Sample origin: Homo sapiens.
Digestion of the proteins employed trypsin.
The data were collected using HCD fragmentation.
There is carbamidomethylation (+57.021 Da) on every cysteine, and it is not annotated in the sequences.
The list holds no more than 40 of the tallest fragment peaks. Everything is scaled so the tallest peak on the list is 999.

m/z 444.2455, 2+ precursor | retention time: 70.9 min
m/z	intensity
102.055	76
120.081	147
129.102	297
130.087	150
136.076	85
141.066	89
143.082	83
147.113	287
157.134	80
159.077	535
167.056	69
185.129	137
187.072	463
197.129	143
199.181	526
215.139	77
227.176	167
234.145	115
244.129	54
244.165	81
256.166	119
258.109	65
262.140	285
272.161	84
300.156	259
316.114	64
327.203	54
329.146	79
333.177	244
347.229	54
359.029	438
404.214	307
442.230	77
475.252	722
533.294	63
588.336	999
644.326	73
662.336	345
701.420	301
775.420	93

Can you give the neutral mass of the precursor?
886.476 Da, the result of (m/z minus 1.00728) times 2.

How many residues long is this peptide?
The peptide is 9 residues long.

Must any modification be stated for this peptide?
No.

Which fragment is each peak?
129.102: y1-H2O
130.087: y1-NH3
143.082: internal-AA
147.113: y1
157.134: internal-AI-CO
159.077: a2
185.129: internal-AI
187.072: b2
199.181: internal-IL-CO
227.176: internal-IL
244.129: y2-H2O
256.166: internal-LAA
258.109: internal-AAD
262.140: y2
272.161: a3
300.156: b3
327.203: internal-LAAA
329.146: internal-AAAD
333.177: y3
404.214: y4
475.252: y5
588.336: y6
701.420: y7

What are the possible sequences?
DAILAAADK (near certain, 99%)

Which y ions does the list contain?
y1, y2, y3, y4, y5, y6 and y7.